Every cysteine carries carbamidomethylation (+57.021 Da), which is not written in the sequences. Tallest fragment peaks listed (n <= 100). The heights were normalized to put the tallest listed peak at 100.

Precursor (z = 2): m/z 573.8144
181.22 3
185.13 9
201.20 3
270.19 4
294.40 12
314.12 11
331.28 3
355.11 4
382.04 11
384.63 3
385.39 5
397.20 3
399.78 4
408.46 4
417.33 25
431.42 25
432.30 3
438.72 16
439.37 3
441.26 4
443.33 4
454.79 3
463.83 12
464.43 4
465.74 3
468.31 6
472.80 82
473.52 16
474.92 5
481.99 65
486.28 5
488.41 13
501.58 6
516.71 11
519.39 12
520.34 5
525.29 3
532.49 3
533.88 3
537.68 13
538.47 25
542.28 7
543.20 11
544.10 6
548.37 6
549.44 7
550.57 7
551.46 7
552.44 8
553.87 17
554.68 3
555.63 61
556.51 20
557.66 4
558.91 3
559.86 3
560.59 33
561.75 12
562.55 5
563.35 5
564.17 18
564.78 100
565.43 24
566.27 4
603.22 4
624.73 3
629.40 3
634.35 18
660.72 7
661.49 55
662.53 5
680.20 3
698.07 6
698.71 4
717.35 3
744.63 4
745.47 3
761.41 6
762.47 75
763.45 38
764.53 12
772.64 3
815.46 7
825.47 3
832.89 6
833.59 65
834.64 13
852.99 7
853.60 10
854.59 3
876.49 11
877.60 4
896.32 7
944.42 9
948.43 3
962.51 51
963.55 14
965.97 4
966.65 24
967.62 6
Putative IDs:
1. ALEATTEHIR(+6) [high, 99%]
Modifications: a heavy SILAC label on R10
Chemical formula: C42[13C]6H81N15O17
Error: +0.6 ppm
Explained intensity: 53%
Backbone bonds with an ion: 9 of 9
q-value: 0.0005
Source protein: Talin-1 (Tln1, P26039)
Protein positions: 2145-2154
Species: Mus musculus
Measured neutral mass: 1145.614 Da
Order taken from the database: none
Labelled peaks:
y1+ 181.22
y2+ 294.40
y3+ 431.42
y4+ 560.59
y5+ 661.49
y6+ 762.47
y6++ 382.04
y7+ 833.59
y7++ 417.33
y8+ 962.51
y8++ 481.99
y9++ 538.47
b2+ 185.13
b4+ 385.39
b5+ 486.28
b8+ 853.60
b9+ 966.65
y6-H2O+ 744.63
b5-H2O+ 468.31
prec-H2O++ 564.78
y3+ 13C 432.30
y4+ 13C 561.75
y5+ 13C 662.53
y6+ 13C 763.45
y7+ 13C 834.64
b8+ 13C 854.59
y8+ 13C 963.55
b9+ 13C 967.62

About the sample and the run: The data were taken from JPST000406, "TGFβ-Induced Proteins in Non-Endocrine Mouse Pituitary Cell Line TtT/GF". Sample species: Mus musculus. The sample: strain: TtT/GF; material: cultured cells; silac mix: vehicle (light) and TGFβ (heavy); fraction: fraction 9. The digesting enzyme was trypsin. Measurements were performed with LTQ Orbitrap as the instrument. Fragment m/z values are accurate only to about 0.5.